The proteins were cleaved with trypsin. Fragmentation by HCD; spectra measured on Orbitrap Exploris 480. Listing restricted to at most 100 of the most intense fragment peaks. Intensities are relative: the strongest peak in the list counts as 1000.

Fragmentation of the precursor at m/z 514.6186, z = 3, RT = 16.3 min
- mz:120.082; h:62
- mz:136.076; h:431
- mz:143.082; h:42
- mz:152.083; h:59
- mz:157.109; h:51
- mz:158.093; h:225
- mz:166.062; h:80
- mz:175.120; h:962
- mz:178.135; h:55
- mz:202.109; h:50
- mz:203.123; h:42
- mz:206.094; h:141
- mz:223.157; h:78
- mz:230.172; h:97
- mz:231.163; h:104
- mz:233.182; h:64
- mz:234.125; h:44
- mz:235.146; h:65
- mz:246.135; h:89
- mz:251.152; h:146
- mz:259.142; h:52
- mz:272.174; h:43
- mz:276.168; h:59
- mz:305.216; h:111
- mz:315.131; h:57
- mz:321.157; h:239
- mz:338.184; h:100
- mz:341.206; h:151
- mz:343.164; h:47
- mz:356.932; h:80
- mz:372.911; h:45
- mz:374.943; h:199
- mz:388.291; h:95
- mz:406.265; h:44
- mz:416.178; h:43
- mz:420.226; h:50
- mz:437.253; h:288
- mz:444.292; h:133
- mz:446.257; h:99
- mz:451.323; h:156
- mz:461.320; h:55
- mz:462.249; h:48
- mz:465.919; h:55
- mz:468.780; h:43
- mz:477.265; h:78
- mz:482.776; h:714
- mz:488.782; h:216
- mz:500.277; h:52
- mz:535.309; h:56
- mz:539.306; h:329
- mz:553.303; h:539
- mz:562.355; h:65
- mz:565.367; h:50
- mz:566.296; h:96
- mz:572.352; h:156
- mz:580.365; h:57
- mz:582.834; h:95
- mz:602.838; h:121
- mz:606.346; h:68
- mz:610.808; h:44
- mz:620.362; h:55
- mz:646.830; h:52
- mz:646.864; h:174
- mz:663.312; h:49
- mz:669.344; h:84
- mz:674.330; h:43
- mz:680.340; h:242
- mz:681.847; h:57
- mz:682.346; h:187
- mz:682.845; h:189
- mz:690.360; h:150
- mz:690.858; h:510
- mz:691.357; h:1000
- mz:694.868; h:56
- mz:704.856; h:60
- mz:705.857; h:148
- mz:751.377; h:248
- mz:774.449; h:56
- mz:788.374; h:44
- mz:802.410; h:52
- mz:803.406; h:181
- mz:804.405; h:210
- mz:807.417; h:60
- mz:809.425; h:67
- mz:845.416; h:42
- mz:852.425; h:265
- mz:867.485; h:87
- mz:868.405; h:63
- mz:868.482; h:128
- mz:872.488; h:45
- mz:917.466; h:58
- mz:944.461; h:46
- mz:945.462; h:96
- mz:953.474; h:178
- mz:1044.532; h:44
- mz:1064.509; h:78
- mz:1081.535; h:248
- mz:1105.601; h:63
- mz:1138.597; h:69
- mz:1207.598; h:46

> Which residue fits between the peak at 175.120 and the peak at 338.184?
The spacing of 163.064 matches tyrosine (Y), whose residue mass is 163.063.

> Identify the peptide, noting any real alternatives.
[+304.2071]-RQTTANEVYR [99%]

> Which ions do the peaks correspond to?
Y immonium	136.076
y1-H2O	157.109
y1-NH3	158.093
y1	175.120
b1++	231.163
intact tag	305.216
internal ANE	315.131
y2-NH3	321.157
y2	338.184
internal NEV	343.164
internal TANE	416.178
y3-NH3	420.226
y3	437.253
b1	461.320
b6++	488.782
b7++	553.303
y4	566.296
b2-NH3	572.352
b8++	602.838
y5-NH3	663.312
y5	680.340
y6	751.377
b4-NH3	774.449
y7	852.425
y8	953.474
y9-NH3	1064.509
y9	1081.535
b7	1105.601

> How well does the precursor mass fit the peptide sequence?
Computed m/z 514.6167, giving +3.7 ppm error.

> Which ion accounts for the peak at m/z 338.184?
That's y2 at m/z 338.184, in other words the last 2 residues (YR), charge 1+.